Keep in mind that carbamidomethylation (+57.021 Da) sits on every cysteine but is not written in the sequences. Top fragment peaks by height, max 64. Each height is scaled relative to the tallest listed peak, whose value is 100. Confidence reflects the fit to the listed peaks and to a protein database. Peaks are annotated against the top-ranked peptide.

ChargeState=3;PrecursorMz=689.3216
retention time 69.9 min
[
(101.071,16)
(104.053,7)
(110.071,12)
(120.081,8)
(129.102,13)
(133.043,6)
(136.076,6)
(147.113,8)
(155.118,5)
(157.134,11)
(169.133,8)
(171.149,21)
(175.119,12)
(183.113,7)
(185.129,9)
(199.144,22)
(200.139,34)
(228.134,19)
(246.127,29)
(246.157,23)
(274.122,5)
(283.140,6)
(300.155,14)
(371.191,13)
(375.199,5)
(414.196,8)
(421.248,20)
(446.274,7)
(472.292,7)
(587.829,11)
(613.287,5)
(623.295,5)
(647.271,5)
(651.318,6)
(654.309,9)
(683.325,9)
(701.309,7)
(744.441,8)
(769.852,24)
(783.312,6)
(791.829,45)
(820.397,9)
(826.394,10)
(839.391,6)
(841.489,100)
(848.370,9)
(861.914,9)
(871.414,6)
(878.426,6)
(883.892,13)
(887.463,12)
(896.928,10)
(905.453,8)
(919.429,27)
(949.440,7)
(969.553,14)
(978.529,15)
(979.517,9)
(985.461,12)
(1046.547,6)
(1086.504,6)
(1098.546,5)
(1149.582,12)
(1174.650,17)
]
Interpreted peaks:
- 147.113: y1 +K
- 978.529: y9
- 1174.650: y11 +PV
- 587.829: y11^2
- 896.928: y16^2
- 274.122: b2 +CL
- 129.102: y1-H2O
- 472.292: y4-H2O
- 133.043: a1
- 246.127: a2
- 683.325: p-H2O^3
- 101.071: Q immonium
- 104.053: M immonium
Ranking: {"CLDDMEQPVSSADKLMVK": 0.60}
Precursor neutral mass: 2064.943 Da
Probable co-eluting peptide: VVVDAGDSQNLQPGQIVTAR [z=3] - y1 175.119, b2 199.144, y2 246.157, y4 446.274, y7 744.441, y8 841.489, b9 871.414, y9 969.553, b10 985.461, b11 1098.546

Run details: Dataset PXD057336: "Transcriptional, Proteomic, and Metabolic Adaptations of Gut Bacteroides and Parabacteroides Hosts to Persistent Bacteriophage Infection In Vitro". The peptides result from digestion with trypsin. Data were collected with HCD fragmentation on Orbitrap Exploris 480.